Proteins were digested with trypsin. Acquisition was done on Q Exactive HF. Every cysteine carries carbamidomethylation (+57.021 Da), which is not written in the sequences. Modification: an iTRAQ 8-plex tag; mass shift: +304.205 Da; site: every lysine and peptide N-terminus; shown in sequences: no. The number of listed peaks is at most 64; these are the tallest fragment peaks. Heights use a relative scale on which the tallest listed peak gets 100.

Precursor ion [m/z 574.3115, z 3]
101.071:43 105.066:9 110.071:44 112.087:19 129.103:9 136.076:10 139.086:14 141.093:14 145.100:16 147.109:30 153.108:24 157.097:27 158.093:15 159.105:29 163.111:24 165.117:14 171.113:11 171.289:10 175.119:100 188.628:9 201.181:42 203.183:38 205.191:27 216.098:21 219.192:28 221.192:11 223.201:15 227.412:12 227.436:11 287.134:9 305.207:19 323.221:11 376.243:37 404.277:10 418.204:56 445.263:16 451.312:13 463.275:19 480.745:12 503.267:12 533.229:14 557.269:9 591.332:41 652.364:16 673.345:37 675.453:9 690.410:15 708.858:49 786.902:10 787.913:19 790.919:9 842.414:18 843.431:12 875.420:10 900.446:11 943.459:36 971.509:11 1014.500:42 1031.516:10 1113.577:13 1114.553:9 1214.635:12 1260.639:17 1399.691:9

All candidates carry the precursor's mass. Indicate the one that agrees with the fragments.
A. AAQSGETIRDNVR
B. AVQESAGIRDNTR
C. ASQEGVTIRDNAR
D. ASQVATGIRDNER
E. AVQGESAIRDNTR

ASQVATGIRDNER, labeled D.

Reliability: near certain, 99%
Fragment matches: 175.119 (y1); 418.204 (y3); 533.229 (y4); 480.745 (y8^2+); 1031.516 (y9); 673.345 (y12^2+); 376.243 (b1); 463.275 (b2); 591.332 (b3); 690.410 (b4); 652.364 (b10^2+); 158.093 (y1-NH3); 287.134 (y2-NH3); 842.414 (y7-NH3); 943.459 (y8-NH3); 1014.500 (y9-NH3); 1113.577 (y10-NH3); 445.263 (b2-H2O); 101.071 (immonium Q); 112.087 (immonium R-NH3)